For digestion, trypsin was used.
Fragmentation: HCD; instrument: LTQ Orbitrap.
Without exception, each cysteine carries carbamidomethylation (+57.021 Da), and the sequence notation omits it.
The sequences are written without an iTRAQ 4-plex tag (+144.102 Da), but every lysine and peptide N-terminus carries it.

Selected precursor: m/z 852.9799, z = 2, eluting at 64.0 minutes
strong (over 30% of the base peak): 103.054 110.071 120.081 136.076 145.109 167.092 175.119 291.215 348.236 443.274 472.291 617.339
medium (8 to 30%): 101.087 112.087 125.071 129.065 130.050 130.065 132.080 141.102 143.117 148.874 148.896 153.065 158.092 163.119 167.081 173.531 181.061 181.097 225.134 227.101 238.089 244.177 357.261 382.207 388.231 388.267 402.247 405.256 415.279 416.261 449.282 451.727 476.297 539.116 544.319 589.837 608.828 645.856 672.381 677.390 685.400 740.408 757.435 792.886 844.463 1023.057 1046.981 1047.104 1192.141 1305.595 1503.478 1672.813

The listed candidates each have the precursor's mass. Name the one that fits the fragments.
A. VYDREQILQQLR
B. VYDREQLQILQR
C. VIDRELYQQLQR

C; VIDRELYQQLQR. Matched b and y ion counts: 4 for A, 3 for B and 9 for C.

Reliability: confident
What each peak is: {"y_9 2+": 617.339, "cleaved tag": 145.109, "Imm-Y": 136.076, "b_3": 472.291, "y_1": 175.119, "y_1-NH3": 158.092, "prec-NH3 2+": 844.463, "y_3": 416.261, "b_5": 757.435, "b_1": 244.177, "y_9-NH3 2+": 608.828, "Imm-R-NH3": 112.087, "b_5-NH3": 740.408, "y_5": 672.381, "y_4": 544.319, "b_2": 357.261}